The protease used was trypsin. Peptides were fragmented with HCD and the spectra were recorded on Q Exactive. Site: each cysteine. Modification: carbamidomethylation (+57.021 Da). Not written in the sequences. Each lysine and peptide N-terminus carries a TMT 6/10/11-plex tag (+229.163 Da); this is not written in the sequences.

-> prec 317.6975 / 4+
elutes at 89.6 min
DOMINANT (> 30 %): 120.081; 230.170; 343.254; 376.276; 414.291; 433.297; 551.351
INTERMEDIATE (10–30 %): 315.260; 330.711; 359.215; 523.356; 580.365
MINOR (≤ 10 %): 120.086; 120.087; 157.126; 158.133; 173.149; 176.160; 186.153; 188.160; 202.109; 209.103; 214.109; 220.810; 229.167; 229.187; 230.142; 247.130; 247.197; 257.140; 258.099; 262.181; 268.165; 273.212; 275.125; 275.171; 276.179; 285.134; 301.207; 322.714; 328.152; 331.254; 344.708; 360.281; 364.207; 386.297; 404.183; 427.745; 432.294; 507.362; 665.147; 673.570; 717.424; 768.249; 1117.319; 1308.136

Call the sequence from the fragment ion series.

Charge 4+ and m/z 317.6975 put the neutral mass of the precursor at 1266.761 Da.

Starting from water plus a proton (19.018), the y series reads from the C-terminus:
y1 376.276: +357.258 = K(+229.16)
y2 433.297: +57.021 = G
y3 580.365: +147.068 = F
y4 717.424: +137.059 = H
Delta (MH+ - last y): 550.34 = residues left unassigned

b ions in order from the N-terminus, measured from a proton (1.007):
b1 343.254: +342.247 = L/I with the terminal +229.16
b2 414.291: +71.037 = A
b3 551.351: +137.060 = H

Result: LAHHFGK, 1266.760 Da (calculated). Telling L from I takes more than these masses.

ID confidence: confident, 99%
Marked peaks: y1 376.276; y2 433.297; y3 580.365; y4 717.424; y4^2 359.215; y5^2 427.745; b1 343.254; b2 414.291; b3 551.351; b3^2 276.179; b4^2 344.708; b4^3 230.142; a1 315.260; a2 386.297; a3 523.356; internal-AH 209.103; internal-HH-CO 247.130; internal-HF-CO 257.140; internal-HH 275.125; internal-HF 285.134; imm(F) 120.081; tag ion 230.170